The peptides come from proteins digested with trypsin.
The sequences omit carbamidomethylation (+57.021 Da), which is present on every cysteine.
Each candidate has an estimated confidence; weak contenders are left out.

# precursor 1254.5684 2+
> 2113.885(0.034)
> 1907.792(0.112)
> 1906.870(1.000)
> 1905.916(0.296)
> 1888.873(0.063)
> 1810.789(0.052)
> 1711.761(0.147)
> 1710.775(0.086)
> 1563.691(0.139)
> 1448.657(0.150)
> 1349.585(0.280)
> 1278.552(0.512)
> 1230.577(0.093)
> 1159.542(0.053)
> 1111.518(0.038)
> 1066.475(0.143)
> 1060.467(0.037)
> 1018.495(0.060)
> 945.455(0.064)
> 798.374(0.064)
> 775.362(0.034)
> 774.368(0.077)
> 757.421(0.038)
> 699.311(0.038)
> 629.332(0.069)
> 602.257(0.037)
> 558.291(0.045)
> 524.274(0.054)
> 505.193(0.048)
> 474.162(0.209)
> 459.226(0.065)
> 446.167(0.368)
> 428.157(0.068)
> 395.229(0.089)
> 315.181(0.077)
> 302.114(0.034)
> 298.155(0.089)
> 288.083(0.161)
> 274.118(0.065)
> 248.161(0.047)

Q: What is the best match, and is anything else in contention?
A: GDDWKPVFDVAPDYESYEFTK (99%)

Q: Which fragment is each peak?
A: y2 248.16 | internal DW-28 274.12 | b3 288.08 | internal DW 302.11 | internal WK 315.18 | y3 395.23 | a4 446.17 | internal PVFD 459.23 | b4 474.16 | internal PDYE 505.19 | y4 524.27 | internal PVFDV 558.29 | b5 602.26 | internal PVFDVA 629.33 | b6 699.31 | y6 774.37 | b7 798.37 | b8 945.46 | b9 1060.47 | y8 1066.48 | b10 1159.54 | b11 1230.58 | y10 1278.55 | y11 1349.59 | y12 1448.66 | y13 1563.69 | y16-18 1888.87 | y16 1906.87 | b18 2113.89

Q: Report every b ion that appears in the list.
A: b3, b4, b5, b6, b7, b8, b9, b10, b11 and b18.

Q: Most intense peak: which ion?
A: For m/z 1906.870, the assignment is y16: the last 16 residues (PVFDVAPDYESYEFTK), charge 1+.

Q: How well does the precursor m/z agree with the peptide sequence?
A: +2.1 ppm, based on a calculated m/z of 1254.5657.

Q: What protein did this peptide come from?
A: Uncharacterized protein (SMACR_02671, A0A8S9A356), residues 345 to 365.